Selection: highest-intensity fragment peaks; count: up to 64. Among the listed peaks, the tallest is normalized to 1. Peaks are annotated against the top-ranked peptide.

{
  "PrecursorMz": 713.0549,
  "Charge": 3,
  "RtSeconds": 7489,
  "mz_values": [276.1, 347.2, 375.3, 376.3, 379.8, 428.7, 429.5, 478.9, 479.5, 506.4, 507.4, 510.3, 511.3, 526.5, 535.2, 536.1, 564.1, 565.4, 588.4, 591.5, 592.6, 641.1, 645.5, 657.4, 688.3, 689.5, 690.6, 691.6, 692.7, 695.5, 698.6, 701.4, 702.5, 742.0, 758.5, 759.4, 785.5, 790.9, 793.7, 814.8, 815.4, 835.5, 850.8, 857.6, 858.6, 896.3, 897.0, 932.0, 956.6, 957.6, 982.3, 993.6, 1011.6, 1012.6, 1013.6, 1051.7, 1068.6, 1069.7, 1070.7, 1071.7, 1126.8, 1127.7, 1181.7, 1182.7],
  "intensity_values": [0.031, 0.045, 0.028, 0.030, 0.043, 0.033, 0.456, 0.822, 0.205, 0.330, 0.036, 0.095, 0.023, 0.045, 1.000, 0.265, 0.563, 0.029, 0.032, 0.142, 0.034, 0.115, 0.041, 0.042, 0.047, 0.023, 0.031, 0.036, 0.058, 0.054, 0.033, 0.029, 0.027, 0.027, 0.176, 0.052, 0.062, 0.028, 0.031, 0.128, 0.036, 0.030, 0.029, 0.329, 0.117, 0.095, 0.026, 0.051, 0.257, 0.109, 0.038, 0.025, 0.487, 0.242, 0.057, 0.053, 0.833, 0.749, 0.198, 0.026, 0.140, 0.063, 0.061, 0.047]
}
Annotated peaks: 347.2 [y3] | 429.5 [b6 2+] | 478.9 [b7 2+] | 506.4 [y8 2+] | 510.3 [y4] | 511.3 [y4 13C] | 535.2 [y9 2+ or b8 2+] | 564.1 [b9 2+] | 591.5 [y10 2+] | 641.1 [y11 2+] | 645.5 [b4] | 657.4 [y5] | 690.6 [y12 2+] | 758.5 [b5] | 759.4 [b5 13C] | 785.5 [y6] | 814.8 [b13 2+] | 857.6 [b6] | 858.6 [b6 13C] | 896.3 [b14 2+] | 956.6 [b7] | 957.6 [b7 13C] | 1011.6 [y8] | 1012.6 [y8 13C] | 1068.6 [y9] | 1126.8 [b9] | 1127.7 [b9 13C] | 1181.7 [y10] | 1182.7 [y10 13C]
Interpretation: [TMT6plex]-SVNDIVVLGPEQFYATR (0.99)
Calculated monoisotopic mass: 2136.1418 Da
Error: +0.5 ppm
Share of listed intensity explained: 73%
Cleavages seen: 10 of 16
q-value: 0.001
Protein: Serum paraoxonase/lactonase 3 (Pon3, Q62087)
Residues: 165-181
Stretches of unproven order: S1-D4, P10-E11, A15-R17

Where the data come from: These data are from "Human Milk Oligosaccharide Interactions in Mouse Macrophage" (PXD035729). The sample was prepared from Mus musculus. Conditions of this sample: strain: RAW 264.7; material: macrophage cells; extract: streptavidin enrichment of probe-crosslinked proteins. Digestion: trypsin. Fragmentation mode: CID. Fragment masses are of low resolution, good to about 0.5 m/z.